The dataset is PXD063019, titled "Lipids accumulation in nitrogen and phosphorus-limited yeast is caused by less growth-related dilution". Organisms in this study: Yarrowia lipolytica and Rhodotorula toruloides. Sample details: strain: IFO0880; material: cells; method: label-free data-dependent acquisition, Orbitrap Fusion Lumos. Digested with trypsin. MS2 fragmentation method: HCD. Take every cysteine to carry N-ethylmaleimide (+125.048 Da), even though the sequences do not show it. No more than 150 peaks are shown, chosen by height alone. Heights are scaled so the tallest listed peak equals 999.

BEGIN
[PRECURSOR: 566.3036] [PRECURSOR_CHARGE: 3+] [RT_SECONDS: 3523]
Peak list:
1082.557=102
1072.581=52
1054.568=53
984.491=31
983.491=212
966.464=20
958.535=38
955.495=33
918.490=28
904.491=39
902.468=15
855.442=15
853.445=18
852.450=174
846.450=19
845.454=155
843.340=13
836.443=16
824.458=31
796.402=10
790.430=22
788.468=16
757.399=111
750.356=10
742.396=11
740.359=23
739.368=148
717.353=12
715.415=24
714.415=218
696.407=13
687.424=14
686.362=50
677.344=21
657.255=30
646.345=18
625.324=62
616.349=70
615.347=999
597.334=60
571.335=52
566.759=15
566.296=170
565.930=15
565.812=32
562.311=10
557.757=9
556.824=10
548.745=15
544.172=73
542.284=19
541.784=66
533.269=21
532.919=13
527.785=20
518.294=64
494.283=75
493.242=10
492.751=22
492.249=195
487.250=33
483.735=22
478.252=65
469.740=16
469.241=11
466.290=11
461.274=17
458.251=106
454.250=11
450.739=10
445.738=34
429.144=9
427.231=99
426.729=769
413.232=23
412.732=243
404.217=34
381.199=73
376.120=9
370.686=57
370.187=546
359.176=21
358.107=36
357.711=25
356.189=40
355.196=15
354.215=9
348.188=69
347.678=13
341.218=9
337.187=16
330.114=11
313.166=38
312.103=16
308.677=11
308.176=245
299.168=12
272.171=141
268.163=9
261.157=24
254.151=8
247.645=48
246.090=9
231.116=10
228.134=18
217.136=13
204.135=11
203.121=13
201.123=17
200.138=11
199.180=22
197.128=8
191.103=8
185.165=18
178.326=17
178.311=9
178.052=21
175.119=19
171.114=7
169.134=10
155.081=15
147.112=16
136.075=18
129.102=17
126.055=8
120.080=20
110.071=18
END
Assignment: RSHLMNLMVPGLSGGK
ID confidence: almost certain
Also possible: n/a
Molecular formula: C72H125N23O20S2; Theoretical neutral mass: 1695.8913 Da; Mass error: -1.4 ppm; Matched intensity: 73%; Bond coverage: 13 of 15; Residues whose order the peaks leave open: R1-H3
Fragment annotation:
| m/z | ion |
|---|---|
| 110.071 | imm H |
| 129.102 | y1-H2O |
| 147.112 | y1 |
| 155.081 | int(PG) |
| 169.134 | int(VP-CO) |
| 171.114 | int(GL) |
| 191.103 | b3++ |
| 197.128 | int(VP) |
| 200.138 | int(NL-CO) |
| 201.123 | int(LS) |
| 203.121 | int(MV-CO) |
| 204.135 | y2 |
| 228.134 | int(NL) |
| 231.116 | int(MV) |
| 246.090 | int(MN) |
| 247.645 | b4++ |
| 254.151 | int(VPG) |
| 261.157 | y3 |
| 268.163 | int(PGL) |
| 299.168 | y7-H2O++ |
| 308.176 | y7++ |
| 308.677 | y7++ 13C |
| 313.166 | b5++ |
| 348.188 | y4 |
| 355.196 | int(PGLS) |
| 357.711 | y8++ |
| 359.176 | int(LMN) |
| 370.187 | b6++ |
| 370.686 | b6++ 13C |
| 381.199 | b3 |
| 426.729 | b7++ |
| 427.231 | b7++ 13C |
| 461.274 | y5 |
| 466.290 | a4 |
| 469.241 | int(PGLSGG) |
| 483.735 | b8-NH3++ |
| 492.249 | b8++ |
| 492.751 | b8++ 13C |
| 494.283 | b4 |
| 518.294 | y6 |
| 527.785 | y11-H2O++ |
| 533.269 | b9-NH3++ |
| 541.784 | b9++ |
| 542.284 | b9++ 13C |
| 597.334 | y7-H2O |
| 615.347 | y7 |
| 616.349 | y7 13C |
| 625.324 | b5 |
| 696.407 | y8-H2O |
| 714.415 | y8 |
| 715.415 | y8 13C |
| 739.368 | b6 |
| 824.458 | a7 |
| 845.454 | y9 |
| 846.450 | y9 13C |
| 852.450 | b7 |
| 955.495 | a8 |
| 958.535 | y10 |
| 966.464 | b8-NH3 |
| 983.491 | b8 |
| 984.491 | b8 13C |
| 1054.568 | y11-H2O |
| 1072.581 | y11 |
| 1082.557 | b9 |